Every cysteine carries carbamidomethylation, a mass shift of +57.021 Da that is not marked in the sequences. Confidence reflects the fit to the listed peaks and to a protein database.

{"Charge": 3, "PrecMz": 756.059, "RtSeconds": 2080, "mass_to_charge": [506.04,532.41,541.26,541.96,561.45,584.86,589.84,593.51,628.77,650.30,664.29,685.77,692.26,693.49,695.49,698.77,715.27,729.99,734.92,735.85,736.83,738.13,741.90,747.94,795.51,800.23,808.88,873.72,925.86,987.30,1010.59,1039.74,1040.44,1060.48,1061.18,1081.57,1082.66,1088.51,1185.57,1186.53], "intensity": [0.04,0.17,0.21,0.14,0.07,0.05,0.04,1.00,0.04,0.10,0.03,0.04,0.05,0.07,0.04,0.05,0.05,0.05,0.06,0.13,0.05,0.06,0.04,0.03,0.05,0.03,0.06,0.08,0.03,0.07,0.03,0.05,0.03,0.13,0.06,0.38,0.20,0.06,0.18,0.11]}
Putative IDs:
1. RGGYFTLTNAPPELVEQVM[Oxidation]K	90%
Modifications: oxidation on M19
Matched intensity: 68%
Bonds covered: 7 of 19
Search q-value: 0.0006
Protein: Alanine aminotransferase, putative (TB927.1.3950, Q4GYI2)
Protein's organism: Trypanosoma brucei
Peak assignments: [(593.51, "y10++"), (1081.57, "b10"), (541.26, "b10++"), (1082.66, "b10 iso1"), (1185.57, "y10"), (532.41, "b10-H2O++"), (1060.48, "b19++"), (1186.53, "y10 iso1"), (650.30, "y5"), (808.88, "b15++"), (1088.51, "y9"), (795.51, "b7"), (685.77, "y12++"), (628.77, "y11++"), (589.84, "b11++"), (1010.59, "b9"), (664.29, "b6-H2O")]

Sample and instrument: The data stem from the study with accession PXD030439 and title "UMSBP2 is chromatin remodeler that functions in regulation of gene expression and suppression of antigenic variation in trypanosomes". The sample under study is from Trypanosoma brucei. Experimental condition: material: cell lysate; treatment: affinity pull-down with TbUMSBP2 bait; extract: high-salt eluate, SDS-PAGE gel band, tryptic digest. Proteins were subjected to digestion with trypsin. Acquisition: CID on LTQ Orbitrap. Low-resolution MS/MS; allow 0.5 m/z on fragment masses.